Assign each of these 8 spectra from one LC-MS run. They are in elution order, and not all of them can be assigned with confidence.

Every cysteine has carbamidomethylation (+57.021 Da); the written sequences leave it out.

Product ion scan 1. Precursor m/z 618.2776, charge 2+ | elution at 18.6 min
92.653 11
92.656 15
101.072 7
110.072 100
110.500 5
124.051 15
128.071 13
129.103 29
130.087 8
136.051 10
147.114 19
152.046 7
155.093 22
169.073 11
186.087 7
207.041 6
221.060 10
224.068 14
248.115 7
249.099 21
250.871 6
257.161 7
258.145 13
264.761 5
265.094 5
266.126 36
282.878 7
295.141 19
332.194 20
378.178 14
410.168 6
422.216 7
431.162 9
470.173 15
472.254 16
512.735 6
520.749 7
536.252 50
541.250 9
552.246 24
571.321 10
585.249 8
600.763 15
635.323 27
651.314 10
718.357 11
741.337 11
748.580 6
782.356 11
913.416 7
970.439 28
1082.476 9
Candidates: unidentified

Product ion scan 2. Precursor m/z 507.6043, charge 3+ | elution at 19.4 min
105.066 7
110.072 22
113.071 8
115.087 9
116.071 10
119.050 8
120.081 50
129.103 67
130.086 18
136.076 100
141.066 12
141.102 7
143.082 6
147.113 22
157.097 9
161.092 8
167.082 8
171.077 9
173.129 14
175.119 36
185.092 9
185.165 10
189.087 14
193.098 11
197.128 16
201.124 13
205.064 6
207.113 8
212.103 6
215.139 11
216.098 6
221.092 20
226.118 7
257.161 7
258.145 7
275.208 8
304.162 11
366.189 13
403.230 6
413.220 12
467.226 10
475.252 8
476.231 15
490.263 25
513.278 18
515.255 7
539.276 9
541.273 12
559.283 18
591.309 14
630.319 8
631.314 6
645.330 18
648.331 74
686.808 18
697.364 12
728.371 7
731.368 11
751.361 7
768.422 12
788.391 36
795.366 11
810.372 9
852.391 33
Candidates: no reliable match

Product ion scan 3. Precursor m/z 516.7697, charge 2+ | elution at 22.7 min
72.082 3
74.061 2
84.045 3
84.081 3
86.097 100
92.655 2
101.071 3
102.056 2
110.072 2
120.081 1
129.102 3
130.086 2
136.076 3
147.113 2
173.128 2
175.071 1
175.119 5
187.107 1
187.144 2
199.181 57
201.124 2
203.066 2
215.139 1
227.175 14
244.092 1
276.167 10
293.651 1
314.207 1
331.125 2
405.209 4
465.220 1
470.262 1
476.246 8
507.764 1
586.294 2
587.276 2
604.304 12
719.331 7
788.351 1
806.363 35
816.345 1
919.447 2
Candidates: not identified

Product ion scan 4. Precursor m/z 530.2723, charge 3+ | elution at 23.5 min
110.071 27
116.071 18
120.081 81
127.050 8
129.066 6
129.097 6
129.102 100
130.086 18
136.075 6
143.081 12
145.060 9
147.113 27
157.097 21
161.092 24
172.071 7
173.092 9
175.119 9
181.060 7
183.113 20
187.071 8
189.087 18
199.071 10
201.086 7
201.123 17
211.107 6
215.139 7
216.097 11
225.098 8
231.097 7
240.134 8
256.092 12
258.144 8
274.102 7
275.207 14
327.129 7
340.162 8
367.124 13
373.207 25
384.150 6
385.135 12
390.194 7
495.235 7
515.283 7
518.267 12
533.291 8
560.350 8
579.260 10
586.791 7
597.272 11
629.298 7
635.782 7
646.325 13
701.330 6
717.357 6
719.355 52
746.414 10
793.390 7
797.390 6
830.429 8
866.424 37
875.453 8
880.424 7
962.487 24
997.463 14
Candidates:
#1 GVAEGNVSEADVSRAK | strong, 90%
Fragment assignments: 129.102 a2, 130.086 y1-NH3, 147.113 y1, 157.097 b2, 201.123 y2-NH3, 560.350 y5, 746.414 y7, 875.453 y8, 962.487 y9
Probable co-eluting peptide: RHDTSLSFQQQSR, 3+, precursor 530.60. Ions: 175.119 y1, 518.267 y4, 597.272 b5, 646.325 y5, 793.390 y6, 797.390 b7, 880.424 y7

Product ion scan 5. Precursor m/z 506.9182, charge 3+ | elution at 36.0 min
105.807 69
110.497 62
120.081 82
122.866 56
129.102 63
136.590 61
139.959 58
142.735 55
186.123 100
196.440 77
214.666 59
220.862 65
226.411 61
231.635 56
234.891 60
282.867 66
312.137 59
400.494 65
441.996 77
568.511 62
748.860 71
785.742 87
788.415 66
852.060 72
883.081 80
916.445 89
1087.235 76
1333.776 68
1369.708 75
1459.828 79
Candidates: no reliable match

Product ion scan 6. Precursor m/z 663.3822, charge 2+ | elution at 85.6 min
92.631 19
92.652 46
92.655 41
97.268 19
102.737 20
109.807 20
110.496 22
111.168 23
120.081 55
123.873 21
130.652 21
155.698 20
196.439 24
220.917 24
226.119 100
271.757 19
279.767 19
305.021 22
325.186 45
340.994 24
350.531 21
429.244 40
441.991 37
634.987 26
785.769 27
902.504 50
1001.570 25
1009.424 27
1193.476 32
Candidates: not identified

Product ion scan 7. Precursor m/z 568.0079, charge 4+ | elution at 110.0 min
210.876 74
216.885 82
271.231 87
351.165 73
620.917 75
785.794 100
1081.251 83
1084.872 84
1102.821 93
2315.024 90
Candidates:
#1 MPQLSSGGGDDLGANDEM[Oxidation]IAFK | weak, 40%
#2 M[Oxidation]PQLSSGGGDDLGANDEMIAFK | very weak, 20%
The site of the modification is ambiguous.
Fragment assignments (best match): nothing assigned

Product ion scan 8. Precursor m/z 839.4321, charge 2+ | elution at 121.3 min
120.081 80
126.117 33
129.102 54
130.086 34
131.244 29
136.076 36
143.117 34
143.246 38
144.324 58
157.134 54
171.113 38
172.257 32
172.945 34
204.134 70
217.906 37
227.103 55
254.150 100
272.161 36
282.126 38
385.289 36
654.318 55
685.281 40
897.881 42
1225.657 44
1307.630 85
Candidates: no confident match

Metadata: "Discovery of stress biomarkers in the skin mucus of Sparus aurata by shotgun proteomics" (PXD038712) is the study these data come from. Sample source (organism): Sparus aurata. Recorded for this sample: material: skin mucus; treatment: hypoxia. Protease for the digest: trypsin. Analysis was carried out on Q Exactive.